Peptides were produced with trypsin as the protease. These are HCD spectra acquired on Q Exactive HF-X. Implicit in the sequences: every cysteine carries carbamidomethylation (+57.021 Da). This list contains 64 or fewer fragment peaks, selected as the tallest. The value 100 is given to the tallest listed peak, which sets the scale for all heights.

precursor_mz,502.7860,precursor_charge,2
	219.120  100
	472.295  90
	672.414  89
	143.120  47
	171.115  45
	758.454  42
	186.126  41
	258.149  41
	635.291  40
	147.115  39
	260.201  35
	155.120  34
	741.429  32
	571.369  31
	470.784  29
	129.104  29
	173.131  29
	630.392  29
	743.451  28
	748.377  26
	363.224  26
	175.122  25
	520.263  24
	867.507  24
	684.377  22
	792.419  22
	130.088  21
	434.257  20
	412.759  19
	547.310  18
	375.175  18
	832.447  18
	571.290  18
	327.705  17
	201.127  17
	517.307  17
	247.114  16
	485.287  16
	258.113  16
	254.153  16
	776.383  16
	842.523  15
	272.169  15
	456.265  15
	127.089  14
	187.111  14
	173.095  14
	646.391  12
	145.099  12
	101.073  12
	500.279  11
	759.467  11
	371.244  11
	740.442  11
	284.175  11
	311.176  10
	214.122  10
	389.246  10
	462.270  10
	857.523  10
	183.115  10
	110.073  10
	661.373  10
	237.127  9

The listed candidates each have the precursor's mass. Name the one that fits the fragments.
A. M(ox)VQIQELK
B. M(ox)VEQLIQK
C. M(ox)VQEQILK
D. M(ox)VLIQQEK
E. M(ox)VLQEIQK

A
Counting the matched b and y ions gives 9 for A, 4 for B, 7 for C, 4 for D and 5 for E.

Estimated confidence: 0.99
Peak assignments: y1 147.115 | y2 260.201 | y3 389.246 | y4 517.307 | y5 630.392 | y6 758.454 | y7 857.523 | b2 247.114 | b3 375.175 | y1-H2O 129.104 | y1-NH3 130.088 | y4-NH3 500.279 | y6-H2O 740.442 | y6-NH3 741.429 | b2-CH4SO 183.115 | b3-CH4SO 311.176 | a2 219.120 | precursor-CH4SO++ 470.784 | immonium Q 101.073